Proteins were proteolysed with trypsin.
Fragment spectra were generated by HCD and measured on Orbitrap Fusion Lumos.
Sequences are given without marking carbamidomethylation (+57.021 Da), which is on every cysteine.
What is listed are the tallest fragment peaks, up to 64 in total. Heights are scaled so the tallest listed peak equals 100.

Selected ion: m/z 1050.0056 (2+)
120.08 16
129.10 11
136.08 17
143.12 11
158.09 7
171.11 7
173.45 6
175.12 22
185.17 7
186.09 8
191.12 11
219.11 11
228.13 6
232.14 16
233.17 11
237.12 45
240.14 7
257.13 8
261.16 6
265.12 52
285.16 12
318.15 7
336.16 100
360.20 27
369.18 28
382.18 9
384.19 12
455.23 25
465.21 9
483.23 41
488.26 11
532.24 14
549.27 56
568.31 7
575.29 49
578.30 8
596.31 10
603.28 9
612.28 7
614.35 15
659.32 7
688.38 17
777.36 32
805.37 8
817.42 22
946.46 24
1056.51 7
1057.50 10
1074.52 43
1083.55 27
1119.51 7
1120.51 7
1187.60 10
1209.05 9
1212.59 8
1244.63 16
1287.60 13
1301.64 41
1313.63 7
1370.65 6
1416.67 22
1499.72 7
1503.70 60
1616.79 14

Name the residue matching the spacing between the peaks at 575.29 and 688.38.
A gap of 113.09 fits leucine or isoleucine (L/I), residue mass 113.08.

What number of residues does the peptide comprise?
A total of 20 residues.

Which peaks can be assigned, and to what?
y1 at 175.12, y2 at 232.14, y4 at 360.20, y5 at 488.26, y6 at 575.29, y7 at 688.38, y8 at 817.42, y9 at 946.46, y10 at 1074.52, y11 at 1187.60, y12 at 1244.63, y13 at 1301.64, y14 at 1416.67, y15 at 1503.70, y16 at 1616.79, b2 at 265.12, b3 at 336.16, b4 at 483.23, b5 at 596.31, y1-NH3 at 158.09, y10-H2O at 1056.51, y10-NH3 at 1057.50, b3-H2O at 318.15, b4-H2O at 465.21, b5-H2O at 578.30, a2 at 237.12, a4 at 455.23, a5 at 568.31, internal GI-CO at 143.12, internal GI at 171.11, internal QG at 186.09, internal AF-CO at 191.12, internal AF at 219.11, internal GGI at 228.13, internal FI-CO at 233.17, internal QGA at 257.13, internal FI at 261.16, internal YAF at 382.18, imm(F) at 120.08, imm(Y) at 136.08

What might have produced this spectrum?
#1 TYAFISDGGIQEEISQGAGR, 99%

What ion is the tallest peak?
That peak, m/z 336.16, is b3: the first 3 residues (TYA), charge 1+.

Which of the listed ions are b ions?
b2, b3, b4 and b5.